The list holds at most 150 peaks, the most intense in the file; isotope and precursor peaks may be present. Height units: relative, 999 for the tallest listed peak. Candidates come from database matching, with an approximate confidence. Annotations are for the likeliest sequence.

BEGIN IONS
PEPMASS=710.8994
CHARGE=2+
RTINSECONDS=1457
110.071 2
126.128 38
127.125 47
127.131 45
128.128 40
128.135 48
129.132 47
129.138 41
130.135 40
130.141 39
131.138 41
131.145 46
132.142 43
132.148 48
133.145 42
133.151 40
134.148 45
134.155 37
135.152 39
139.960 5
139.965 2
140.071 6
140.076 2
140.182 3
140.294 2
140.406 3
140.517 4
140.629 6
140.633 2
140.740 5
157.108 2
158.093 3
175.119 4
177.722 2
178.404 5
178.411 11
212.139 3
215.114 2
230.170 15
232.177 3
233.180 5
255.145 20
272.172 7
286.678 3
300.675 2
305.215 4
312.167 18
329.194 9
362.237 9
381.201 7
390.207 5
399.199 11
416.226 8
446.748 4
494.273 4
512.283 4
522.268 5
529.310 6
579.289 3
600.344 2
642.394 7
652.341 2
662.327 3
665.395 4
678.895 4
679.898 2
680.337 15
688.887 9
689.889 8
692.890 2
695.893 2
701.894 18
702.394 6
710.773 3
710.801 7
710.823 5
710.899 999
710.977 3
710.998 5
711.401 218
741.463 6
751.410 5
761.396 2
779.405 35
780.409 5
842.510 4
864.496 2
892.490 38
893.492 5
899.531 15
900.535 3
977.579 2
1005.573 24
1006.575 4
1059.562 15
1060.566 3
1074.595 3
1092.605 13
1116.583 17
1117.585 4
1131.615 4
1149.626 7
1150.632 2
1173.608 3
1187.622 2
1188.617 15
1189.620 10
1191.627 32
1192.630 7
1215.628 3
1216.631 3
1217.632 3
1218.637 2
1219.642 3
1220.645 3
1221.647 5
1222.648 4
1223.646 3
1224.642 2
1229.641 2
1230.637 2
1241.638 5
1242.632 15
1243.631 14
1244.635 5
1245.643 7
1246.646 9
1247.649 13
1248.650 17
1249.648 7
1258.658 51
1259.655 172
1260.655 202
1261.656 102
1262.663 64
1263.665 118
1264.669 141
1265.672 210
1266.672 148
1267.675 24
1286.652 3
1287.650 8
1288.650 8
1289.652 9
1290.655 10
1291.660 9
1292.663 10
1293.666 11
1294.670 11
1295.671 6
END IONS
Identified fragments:
tag reporter 126.13
tag reporter 127.13
tag reporter 127.13
tag reporter 128.13
tag reporter 128.14
tag reporter 129.13
tag reporter 129.14
tag reporter 130.14
tag reporter 130.14
tag reporter 131.14
tag reporter 131.15
tag reporter 132.14
tag reporter 132.15
tag reporter 133.15
tag reporter 133.15
tag reporter 134.15
tag reporter 134.16
tag reporter 135.15
y1-18 157.11
y1-17 158.09
y1 175.12
y2-17 255.15
y2 272.17
cleaved tag 305.22
y3-17 312.17
y3 329.19
b1 362.24
y4-17 399.20
y4 416.23
a2 494.27
y5-17 512.28
b2 522.27
y5 529.31
b3 579.29
y6 642.39
a4 652.34
b4-18 662.33
b4 680.34
precursor-18^2+ 701.89
precursor-18^2+ 13C 702.39
precursor^2+ 710.90
precursor^2+ 13C 711.40
y7 741.46
a5 751.41
b5-18 761.40
b5 779.41
b5 13C 780.41
y8 842.51
a6 864.50
b6 892.49
b6 13C 893.49
y9 899.53
y9 13C 900.54
a7 977.58
b7 1005.57
b7 13C 1006.58
y10 1059.56
y10 13C 1060.57
b8-18 1074.60
b8 1092.61
b9-18 1131.62
b9 1149.63
b9 13C 1150.63
Likeliest peptide: (tmtpro)-GC(cam)GTVLLSGPR
ID confidence: almost certain
Modified residues: a TMTpro tag on the N-terminus and carbamidomethylation on C2
Calculated mass: 1419.7829 Da
Error: +1.0 ppm
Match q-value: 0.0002
Source protein: Large ribosomal subunit protein eL18 (RPL18, Q07020)
Location: 133-143
Taxon: Homo sapiens

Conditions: Sampled organism(s): Homo sapiens. Conditions of this sample: strain: HCT116; material: cell lysate; extract: soluble fraction after 48-58 °C heat gradient; multiplexed treatments: water control, O-acetyl-ADP-ribose, ADP-ribose, nicotinamide, NAD, AMP (1 mM each). The proteins were cleaved with trypsin. Precursors were fragmented using HCD; instrument: Orbitrap Fusion Lumos.